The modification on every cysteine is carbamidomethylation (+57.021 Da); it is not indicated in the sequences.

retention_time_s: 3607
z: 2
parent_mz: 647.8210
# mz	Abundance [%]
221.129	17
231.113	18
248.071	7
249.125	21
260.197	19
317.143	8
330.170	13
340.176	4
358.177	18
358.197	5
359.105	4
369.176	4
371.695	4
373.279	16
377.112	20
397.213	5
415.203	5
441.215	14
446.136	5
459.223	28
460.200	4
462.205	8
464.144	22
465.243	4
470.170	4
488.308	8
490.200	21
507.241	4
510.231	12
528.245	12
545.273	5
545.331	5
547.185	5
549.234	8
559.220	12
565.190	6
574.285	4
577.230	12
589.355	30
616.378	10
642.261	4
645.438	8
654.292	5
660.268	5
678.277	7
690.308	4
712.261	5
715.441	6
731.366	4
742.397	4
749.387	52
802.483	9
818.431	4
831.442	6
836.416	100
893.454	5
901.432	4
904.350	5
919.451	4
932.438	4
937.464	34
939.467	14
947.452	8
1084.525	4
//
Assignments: 836.416 = y7 | 749.387 = y6 | 937.464 = y8 | 589.355 = y5 | 459.223 = b4 | 464.144 = internal-SCTD | 249.125 = internal-FT | 377.112 = internal-CTD | 260.197 = y2 | 231.113 = internal-FT-H2O | 358.177 = b3 | 221.129 = internal-FT-CO | 373.279 = y3 | 441.215 = b4-H2O | 528.245 = b5-H2O | 488.308 = y4 | 248.071 = internal-SC | 904.350 = b8-H2O | 731.366 = y6-H2O | 919.451 = y8-H2O | 1084.525 = y9
ID: [Gln->pyro-Glu]-QVFTSCTDLLK
Estimated confidence: 99%
Modified residues: cyclisation to pyroglutamate on the N-terminus
Calculated monoisotopic mass: 1293.6275 Da
Precursor error: -0.0 ppm
Intensity explained: 61%
Cleavages seen: 8 of 10
From protein: 26S proteasome non-ATPase regulatory subunit 2 homolog A (RPN1A, Q9SIV2)
Location: 275-285
Taxon: Arabidopsis thaliana
Measured neutral mass: 1293.627 Da
Order not fixed by the main ion series: Q1-V2, L10-K11

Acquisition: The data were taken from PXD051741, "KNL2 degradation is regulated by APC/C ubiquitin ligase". The analysed material came from Arabidopsis thaliana. The sample: extract: IgG bead affinity purification, in-gel tryptic digest. The sample was digested using trypsin. Spectrometer: maXis.